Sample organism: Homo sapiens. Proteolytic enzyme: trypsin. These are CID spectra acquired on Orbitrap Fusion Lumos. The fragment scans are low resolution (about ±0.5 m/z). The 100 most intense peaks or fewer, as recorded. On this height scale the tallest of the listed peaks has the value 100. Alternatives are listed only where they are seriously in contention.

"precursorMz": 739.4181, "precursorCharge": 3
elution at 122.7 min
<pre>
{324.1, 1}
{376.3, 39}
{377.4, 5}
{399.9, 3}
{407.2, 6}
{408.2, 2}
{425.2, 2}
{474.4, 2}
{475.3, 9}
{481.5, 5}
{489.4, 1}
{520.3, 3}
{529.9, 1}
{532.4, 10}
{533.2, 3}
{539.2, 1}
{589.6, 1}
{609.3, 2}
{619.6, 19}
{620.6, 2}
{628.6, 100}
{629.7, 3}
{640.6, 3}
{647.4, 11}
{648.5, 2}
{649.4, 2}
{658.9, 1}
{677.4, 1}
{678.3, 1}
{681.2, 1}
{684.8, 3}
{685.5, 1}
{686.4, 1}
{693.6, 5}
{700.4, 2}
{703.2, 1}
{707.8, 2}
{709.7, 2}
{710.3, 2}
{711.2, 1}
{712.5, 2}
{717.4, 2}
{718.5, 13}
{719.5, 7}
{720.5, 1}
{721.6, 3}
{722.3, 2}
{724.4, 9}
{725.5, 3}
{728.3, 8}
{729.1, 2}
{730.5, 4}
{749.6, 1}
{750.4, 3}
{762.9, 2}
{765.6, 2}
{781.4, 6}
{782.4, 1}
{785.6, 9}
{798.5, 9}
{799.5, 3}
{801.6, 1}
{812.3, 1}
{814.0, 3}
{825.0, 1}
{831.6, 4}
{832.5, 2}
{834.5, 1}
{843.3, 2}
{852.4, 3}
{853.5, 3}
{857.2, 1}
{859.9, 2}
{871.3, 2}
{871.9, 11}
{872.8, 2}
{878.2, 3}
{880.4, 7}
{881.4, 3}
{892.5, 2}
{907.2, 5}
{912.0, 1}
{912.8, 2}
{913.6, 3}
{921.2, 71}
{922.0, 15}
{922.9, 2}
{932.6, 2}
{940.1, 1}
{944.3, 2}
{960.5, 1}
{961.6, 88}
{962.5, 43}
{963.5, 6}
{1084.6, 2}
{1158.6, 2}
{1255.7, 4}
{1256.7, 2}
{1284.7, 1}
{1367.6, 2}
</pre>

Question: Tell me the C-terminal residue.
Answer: Lysine, i.e. K.

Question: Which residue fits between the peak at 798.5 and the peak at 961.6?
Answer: Difference 163.1, in line with tyrosine (Y) (residue mass 163.1).

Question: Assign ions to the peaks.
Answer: y1 +K[+229.1629] 376.3; y2 +V 475.3; y3 +G 532.4; y4 +D 647.4; y5 +A 718.5; y6 +I 831.6; y7 +T 932.6; y10 +PPE 1255.7; y10²⁺ 628.6; b5 798.5; b6 +Y 961.6; b10²⁺ 693.6; b12²⁺ +IA 785.6; b15²⁺ +DGV 921.2; y10-H2O²⁺ 619.6; y14²⁺ or b14²⁺ 871.9; y1 13C 377.4; y4 13C 648.5; y5 13C 719.5; b5 13C 799.5; y6 13C 832.5; b6 13C 962.5; y10 13C 1256.7

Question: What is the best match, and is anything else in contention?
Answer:
- [+229.1629]-LMPNLYPPETIADGVK[+229.1629] - 99%